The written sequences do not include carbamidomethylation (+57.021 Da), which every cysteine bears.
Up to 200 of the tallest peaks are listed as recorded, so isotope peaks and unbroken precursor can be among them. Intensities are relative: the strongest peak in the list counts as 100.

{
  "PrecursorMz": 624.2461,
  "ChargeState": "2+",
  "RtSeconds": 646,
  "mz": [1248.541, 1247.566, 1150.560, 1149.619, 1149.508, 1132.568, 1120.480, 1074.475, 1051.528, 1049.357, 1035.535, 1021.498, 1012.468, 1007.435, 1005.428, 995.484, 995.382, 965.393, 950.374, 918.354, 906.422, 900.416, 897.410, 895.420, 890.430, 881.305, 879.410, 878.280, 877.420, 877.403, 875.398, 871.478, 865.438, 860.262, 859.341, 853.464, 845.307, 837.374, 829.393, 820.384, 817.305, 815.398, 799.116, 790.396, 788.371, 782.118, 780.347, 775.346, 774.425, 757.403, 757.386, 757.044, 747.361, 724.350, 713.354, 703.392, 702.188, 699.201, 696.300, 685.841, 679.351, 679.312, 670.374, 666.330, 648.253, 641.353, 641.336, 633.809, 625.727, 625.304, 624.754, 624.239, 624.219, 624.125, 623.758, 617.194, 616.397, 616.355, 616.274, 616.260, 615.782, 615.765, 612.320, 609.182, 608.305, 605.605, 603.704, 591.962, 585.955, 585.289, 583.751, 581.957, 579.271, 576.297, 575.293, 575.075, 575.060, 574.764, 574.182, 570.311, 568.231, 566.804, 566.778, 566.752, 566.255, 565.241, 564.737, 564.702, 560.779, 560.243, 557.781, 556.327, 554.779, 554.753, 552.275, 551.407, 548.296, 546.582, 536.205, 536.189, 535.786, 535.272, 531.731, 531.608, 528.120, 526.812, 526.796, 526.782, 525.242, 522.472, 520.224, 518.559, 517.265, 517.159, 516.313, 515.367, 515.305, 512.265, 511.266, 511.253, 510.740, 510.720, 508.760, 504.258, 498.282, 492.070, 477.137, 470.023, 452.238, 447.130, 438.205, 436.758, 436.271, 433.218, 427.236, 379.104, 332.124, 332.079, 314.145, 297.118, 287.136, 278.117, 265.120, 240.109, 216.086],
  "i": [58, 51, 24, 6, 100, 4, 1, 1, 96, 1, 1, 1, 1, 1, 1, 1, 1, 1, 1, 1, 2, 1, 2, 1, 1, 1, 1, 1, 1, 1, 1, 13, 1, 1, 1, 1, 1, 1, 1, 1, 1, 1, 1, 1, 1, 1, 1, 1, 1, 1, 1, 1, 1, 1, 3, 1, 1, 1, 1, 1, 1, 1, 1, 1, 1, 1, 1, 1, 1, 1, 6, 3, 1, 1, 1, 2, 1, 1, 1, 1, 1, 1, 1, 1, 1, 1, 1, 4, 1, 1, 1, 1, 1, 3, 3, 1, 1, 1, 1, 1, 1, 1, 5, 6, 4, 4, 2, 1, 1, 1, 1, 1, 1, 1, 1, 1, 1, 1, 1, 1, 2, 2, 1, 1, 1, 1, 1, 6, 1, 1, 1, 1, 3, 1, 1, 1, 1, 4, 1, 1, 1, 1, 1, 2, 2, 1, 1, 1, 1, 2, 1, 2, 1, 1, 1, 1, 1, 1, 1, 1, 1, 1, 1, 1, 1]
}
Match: [+42.0106]-SS[+79.9663]PAST[+79.9663]PSRR
ID confidence: long shot
Lower-ranked matches: [+42.0106]-S[+79.9663]S[+79.9663]PASTPSRR [long shot]; [+42.0106]-SS[+79.9663]PAS[+79.9663]TPSRR [long shot]
Measured neutral mass: 1246.478 Da
Interpreted peaks (top candidate): 427.236 [y8-H3PO4²⁺]; 447.130 [b4-H2O]; 498.282 [y4-NH3]; 510.740 [y9-H3PO4²⁺]; 515.305 [y4]; 837.374 [y7-NH3]; 853.464 [y8-H3PO4]

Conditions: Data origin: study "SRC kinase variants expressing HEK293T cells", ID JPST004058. Taxon: Homo sapiens. Proteins were cut into peptides with trypsin.